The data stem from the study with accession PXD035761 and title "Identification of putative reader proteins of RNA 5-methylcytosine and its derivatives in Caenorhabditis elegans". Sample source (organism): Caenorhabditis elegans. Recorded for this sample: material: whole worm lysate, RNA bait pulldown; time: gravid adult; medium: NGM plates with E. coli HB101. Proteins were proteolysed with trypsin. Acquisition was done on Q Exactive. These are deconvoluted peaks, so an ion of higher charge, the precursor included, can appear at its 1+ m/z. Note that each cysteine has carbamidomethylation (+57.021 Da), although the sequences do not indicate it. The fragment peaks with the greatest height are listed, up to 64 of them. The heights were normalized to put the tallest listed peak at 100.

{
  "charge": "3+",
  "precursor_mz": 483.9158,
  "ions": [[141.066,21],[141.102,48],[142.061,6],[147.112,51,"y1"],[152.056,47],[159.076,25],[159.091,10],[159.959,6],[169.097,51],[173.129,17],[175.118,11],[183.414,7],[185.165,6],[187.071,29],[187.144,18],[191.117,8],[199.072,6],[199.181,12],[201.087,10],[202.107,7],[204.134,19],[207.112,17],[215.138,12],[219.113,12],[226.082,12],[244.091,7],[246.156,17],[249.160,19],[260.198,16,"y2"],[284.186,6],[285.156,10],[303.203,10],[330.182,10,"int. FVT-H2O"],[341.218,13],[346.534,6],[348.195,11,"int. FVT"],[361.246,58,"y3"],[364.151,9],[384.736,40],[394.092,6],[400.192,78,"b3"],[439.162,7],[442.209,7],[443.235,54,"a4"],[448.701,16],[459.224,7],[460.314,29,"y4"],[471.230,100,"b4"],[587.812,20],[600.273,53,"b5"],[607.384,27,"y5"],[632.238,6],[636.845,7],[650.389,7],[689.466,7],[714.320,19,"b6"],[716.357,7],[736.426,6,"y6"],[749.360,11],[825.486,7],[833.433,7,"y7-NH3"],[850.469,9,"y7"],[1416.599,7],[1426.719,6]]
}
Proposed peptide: [Formyl]-RTNAENEFVTIK [moderate]; alternatively RT[Formyl]NAENEFVTIK [very weak]
Taxon: Homo sapiens